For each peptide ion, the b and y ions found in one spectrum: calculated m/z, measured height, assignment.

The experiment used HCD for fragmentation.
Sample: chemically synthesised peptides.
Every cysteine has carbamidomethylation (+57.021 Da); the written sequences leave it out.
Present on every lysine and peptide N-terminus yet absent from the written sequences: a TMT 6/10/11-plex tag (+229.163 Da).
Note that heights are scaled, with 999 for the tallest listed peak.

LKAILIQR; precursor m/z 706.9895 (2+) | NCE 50
175.119	999	y1
303.178	180	y2
343.254	719	b1
416.262	110	y3
442.820	529	b4++
499.362	130	b5++
529.346	110	y4
642.430	70	y5
700.512	629	b2
713.467	80	y6
771.549	440	b3
884.633	190	b4
997.717	50	b5
1070.725	20	y7

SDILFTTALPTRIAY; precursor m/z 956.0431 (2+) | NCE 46
182.081	20	y1
253.118	10	y2
317.202	100	b1
432.229	999	b2
522.303	40	y4
545.313	260	b3
658.397	240	b4
720.404	40	y6
805.466	70	b5
833.488	10	y7
904.525	10	y8
906.513	30	b6
1005.573	10	y9
1007.561	10	b7
1078.598	10	b8
1106.620	10	y10

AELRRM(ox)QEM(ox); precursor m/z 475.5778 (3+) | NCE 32
166.053	180	y1
295.096	20	y2
301.207	70	b1
350.221	40	b4++
428.272	40	b5++
430.250	999	b2
498.242	210	y7++
501.789	70	b6++
630.340	50	b8++

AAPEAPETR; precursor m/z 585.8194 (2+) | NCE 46
175.119	689	y1
276.167	999	y2
301.207	949	b1
372.244	819	b2
405.209	20	y3
469.297	50	b3
502.262	190	y4
573.299	480	y5
598.340	719	b4
669.377	370	b5
702.342	30	y6
799.394	170	y7
870.432	90	y8

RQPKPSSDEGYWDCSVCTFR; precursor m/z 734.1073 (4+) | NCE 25
175.119	67	y1
322.187	33	y2
423.235	67	y3
452.266	200	b8+++
465.202	67	y7++
495.280	67	b9+++
514.288	33	b10+++
522.716	33	y8++
568.642	400	b11+++
583.266	300	y4
615.755	133	y9++
630.669	466	b12+++
669.011	999	b13+++
677.896	100	b8++
682.334	200	y5
722.354	366	b14+++
742.417	67	b9++
751.365	200	b15+++
769.366	366	y6
770.928	200	b10++
784.388	133	b16+++
837.731	67	b17+++
852.459	666	b11++
929.397	366	y7
945.499	100	b12++
1003.013	133	b13++
1044.424	433	y8
1126.544	33	b15++
1230.503	133	y9

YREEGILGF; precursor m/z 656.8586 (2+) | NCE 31
166.086	470	y1
223.108	539	y2
336.192	150	y3
393.234	20	b1
404.214	360	b4++
432.724	310	b5++
489.266	729	b6++
545.808	999	b7++
549.335	40	b2
574.319	719	b8++
678.377	50	b3
807.420	70	b4
864.441	240	b5
920.484	40	y8
977.525	579	b6
1090.609	230	b7
1147.631	130	b8

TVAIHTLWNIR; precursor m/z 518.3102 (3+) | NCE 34
175.119	180	y1
288.203	40	y2
331.218	70	b1
376.237	250	b5++
402.246	100	y3
426.761	180	b6++
430.286	220	b2
470.262	60	y7++
483.303	20	b7++
501.323	999	b3
588.325	350	y4
614.407	829	b4
689.906	20	b10++
701.409	260	y5
751.466	20	b5
802.457	390	y6
939.516	40	y7

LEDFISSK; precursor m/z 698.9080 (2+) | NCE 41
343.254	260	b1
376.276	190	y1
463.308	210	y2
472.297	200	b2
550.340	440	y3
587.324	999	b3
663.424	140	y4
734.392	400	b4
810.492	220	y5
847.476	170	b5
925.519	80	y6
934.508	80	b6
1021.540	20	b7
1054.562	80	y7